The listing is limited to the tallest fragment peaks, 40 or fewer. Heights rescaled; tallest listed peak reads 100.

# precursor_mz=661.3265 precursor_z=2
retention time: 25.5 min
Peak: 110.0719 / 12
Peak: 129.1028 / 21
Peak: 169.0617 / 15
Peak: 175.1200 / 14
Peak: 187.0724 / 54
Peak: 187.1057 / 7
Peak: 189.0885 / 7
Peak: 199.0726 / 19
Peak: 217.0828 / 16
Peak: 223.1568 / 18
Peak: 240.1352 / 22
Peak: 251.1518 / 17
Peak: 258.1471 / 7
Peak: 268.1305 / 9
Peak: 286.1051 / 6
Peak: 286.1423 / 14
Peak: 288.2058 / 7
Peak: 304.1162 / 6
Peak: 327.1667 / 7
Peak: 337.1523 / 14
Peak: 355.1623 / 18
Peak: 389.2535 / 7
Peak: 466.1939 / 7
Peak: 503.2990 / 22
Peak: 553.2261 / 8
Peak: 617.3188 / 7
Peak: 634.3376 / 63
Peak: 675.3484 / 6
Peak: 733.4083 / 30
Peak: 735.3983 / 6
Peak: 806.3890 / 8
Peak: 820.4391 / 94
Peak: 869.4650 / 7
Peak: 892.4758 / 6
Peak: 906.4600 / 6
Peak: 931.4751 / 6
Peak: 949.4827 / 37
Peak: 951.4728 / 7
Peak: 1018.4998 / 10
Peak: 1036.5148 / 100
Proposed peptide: EGVSESVMNTLR [0.99]
Mods: none; Elemental formula: C53H92N16O21S; Precursor error: +3.1 ppm; Matched intensity: 75%; Backbone bonds with an ion: 10 of 11; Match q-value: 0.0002; Neutral mass: 1320.638 Da; Residues the ladder does not order: E1-G2
Fragment assignments:
1036.5148  y9
820.4391  y7
634.3376  y5
187.0724  b2
949.4827  y8
733.4083  y6
503.2990  y4
199.0726  int SE-18
355.1623  b4-18
217.0828  int SE
169.0617  b2-18
286.1423  b3
175.1200  y1
1018.4998  y9-18
268.1305  b3-18
389.2535  y3
288.2058  y2
258.1471  a3
189.0885  int SE-28
304.1162  int SES
286.1051  int SES-18
931.4751  y8-18

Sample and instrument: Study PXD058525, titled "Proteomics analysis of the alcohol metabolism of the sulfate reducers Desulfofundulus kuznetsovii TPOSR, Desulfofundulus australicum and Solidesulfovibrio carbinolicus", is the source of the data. Digestion: trypsin. Setup: Orbitrap Exploris 480, HCD.